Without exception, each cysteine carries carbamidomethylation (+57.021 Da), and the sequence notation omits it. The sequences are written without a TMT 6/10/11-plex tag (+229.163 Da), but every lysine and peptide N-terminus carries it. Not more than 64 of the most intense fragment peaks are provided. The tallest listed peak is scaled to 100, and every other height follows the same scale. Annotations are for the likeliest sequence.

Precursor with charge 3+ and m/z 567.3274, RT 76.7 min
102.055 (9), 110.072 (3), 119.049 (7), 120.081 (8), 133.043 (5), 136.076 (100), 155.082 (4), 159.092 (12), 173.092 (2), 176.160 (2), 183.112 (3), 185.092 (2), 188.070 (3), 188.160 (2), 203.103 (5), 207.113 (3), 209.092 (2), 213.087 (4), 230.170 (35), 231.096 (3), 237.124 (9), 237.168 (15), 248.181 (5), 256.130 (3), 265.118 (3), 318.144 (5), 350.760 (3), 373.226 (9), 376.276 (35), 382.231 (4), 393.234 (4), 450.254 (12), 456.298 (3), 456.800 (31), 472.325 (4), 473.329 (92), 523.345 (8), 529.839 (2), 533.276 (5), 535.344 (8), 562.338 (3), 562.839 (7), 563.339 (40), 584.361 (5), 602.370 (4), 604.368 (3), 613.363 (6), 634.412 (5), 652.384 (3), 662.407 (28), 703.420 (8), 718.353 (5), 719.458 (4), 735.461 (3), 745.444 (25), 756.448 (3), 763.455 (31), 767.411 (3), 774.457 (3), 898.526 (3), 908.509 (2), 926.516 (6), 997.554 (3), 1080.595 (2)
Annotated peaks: {"immonium E": 102.055, "immonium Y": 136.076, "internal AT-H2O": 155.082, "internal AT": 173.092, "internal TE-CO": 203.103, "internal TE-H2O": 213.087, "whole tag": 230.170, "internal TE": 231.096, "internal TY-CO": 237.124, "y2++": 237.168, "internal TY": 265.118, "y1+": 376.276, "b1+": 393.234, "b2+": 450.254, "y2-NH3+": 456.298, "y2+": 473.329, "a3+": 535.344, "b3+": 563.339, "y3-H2O+": 584.361, "y3+": 602.370, "a4+": 634.412, "b4+": 662.407, "y4+": 703.420, "a5+": 735.461, "b5-H2O+": 745.444, "y5-H2O+": 756.448, "b5+": 763.455, "y5+": 774.457, "a6+": 898.526, "b6-H2O+": 908.509, "b6+": 926.516, "b7+": 997.554, "b8-H2O+": 1080.595}
Assignment: YGLVTYATEPK
Est. probability: 0.99
Chemical formula: C74[13C]8H128N14[15N]2O22
Error: +0.3 ppm
Matched intensity: 76%
Bonds covered: 10 of 10
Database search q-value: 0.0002
Source protein: Complement factor B (CFB, P81187)
Observed mass: 1698.960 Da
Order not shown by the fragments: none

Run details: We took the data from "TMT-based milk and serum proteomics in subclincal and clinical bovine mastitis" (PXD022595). This one is from Bos taurus. Experimental condition: material: serum. The protein sample was treated with trypsin for digestion. The spectra were recorded on Q Exactive.